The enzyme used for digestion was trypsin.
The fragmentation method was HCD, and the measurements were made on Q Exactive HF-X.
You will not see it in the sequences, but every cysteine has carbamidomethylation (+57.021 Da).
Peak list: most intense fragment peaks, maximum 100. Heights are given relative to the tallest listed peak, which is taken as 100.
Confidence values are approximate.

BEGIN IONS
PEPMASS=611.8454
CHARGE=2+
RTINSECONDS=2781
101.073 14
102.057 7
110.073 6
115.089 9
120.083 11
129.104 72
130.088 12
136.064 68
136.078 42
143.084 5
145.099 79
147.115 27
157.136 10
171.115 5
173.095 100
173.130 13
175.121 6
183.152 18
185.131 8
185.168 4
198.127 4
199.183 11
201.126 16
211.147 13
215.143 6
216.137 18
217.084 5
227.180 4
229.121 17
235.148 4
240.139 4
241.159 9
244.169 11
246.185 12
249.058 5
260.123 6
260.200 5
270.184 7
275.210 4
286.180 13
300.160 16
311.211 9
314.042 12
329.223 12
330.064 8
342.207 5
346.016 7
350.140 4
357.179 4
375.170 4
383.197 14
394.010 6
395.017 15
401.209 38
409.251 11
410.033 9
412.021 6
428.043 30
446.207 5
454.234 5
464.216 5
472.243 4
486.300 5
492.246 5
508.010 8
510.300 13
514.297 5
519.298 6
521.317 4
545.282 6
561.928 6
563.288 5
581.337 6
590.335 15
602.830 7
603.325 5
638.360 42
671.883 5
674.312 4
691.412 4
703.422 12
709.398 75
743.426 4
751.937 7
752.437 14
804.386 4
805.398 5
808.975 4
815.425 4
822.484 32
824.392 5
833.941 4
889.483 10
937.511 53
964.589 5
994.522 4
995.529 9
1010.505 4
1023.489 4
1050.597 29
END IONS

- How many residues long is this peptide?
  It has 12 residues.

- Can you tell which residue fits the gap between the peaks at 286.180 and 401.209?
  Gap: 115.029 | Match: aspartate (D) | Residue mass: 115.027

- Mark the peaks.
  147.115: y(1) +K, 246.185: y(2) +V, 409.251: y(3) +Y, 510.300: y(4) +T, 581.337: y(5) +A, 638.360: y(6) +G, 709.398: y(7) +A, 822.484: y(8) +I, 937.511: y(9) +D, 1050.597: y(10) +L, 173.095: b(2) +TA, 286.180: b(3) +L, 401.209: b(4) +D, 514.297: b(5) +I, 129.104: y(1)-18, 130.088: y(1)-17, 383.197: b(4)-18, 145.099: a(2), 486.300: a(5), 157.136: int. AL-28, 185.131: int. AL, 201.126: int. LD-28, 229.121: int. LD, 300.160: int. ALD, 342.207: int. LDI, 136.078: immonium Y

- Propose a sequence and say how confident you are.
  TALDIAGATYVK, almost certain, 99%

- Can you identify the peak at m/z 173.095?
  That's b(2) at m/z 173.095, in other words the first 2 residues (TA), charge 1+.